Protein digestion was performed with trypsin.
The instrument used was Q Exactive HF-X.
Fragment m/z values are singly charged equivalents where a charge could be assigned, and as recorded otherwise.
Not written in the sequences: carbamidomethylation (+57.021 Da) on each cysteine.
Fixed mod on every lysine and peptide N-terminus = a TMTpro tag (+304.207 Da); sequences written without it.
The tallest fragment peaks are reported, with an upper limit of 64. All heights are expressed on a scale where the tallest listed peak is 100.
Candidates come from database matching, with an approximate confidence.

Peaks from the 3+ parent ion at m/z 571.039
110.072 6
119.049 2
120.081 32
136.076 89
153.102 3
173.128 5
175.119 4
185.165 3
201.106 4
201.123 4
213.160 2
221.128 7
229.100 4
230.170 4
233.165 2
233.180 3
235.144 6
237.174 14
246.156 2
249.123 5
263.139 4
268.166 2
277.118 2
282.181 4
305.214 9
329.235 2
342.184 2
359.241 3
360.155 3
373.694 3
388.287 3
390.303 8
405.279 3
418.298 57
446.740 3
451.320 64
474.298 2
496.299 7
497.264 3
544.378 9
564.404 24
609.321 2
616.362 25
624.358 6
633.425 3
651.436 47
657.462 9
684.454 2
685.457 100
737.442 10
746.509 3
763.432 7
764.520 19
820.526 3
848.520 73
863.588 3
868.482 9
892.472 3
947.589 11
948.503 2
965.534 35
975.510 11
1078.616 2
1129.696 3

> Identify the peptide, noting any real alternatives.
IPGIYVLSLK
Assignment confidence: 0.99

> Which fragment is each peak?
imm. Y (136.076), internal LS-CO (173.128), internal VL-CO (185.165), internal LS (201.123), internal VL (213.160), internal YV-CO (235.144), internal YV (263.139), internal PGI (268.166), intact tag (305.214), a1 (390.303), b1 (418.298), y1 (451.320), a3 (544.378), y2 (564.404), y3-H2O (633.425), y3 (651.436), a4 (657.462), b4 (685.457), y4-H2O (746.509), y4 (764.520), a5 (820.526), b5 (848.520), y5 (863.588), b6 (947.589), b8-H2O (1129.696)

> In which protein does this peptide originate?
Palmitoyl-protein thioesterase 1 (PPT1, A0A9F2QYA7), residues 63 to 72.

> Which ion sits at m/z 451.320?
Assignment for m/z 451.320: y1, i.e. the last residue (K), charge 1+.